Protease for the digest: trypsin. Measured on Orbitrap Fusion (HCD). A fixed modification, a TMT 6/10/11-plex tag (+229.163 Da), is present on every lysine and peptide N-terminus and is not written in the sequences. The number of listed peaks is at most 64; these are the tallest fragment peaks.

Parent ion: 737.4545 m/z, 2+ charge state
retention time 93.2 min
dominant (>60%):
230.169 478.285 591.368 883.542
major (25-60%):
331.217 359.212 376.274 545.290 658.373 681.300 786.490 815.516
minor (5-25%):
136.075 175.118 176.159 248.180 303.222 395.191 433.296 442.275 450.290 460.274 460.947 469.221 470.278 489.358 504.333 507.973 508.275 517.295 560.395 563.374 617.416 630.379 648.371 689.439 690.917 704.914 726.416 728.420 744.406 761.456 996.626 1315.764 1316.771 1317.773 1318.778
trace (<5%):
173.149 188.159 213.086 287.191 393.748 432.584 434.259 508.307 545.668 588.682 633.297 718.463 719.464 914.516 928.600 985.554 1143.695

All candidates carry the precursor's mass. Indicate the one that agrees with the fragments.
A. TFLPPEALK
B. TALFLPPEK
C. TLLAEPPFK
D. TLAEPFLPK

TFLPPEALK, labeled A. Matching b and y ions: 15 for A, 3 for B, 3 for C and 3 for D.

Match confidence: 0.99
Peaks accounted for: intact tag at 230.169, a1 at 303.222, b1 at 331.217, y1 at 376.274, y5^2 at 393.748, int PPEA at 395.191, y6^2 at 442.275, a2 at 450.290, b2-H2O at 460.274, b2 at 478.285, y2 at 489.358, int PPEAL at 508.275, y3 at 560.395, a3 at 563.374, b3 at 591.368, y4 at 689.439, y5 at 786.490, y6 at 883.542, b6 at 914.516, b7 at 985.554, y7 at 996.626, y8 at 1143.695
Probably mixed in: EWIPTIAGK [z=2] - y2 at 433.296, y3 at 504.333, b2 at 545.290, y4 at 617.416, b3 at 658.373, y5 at 718.463, y6 at 815.516, y7 at 928.600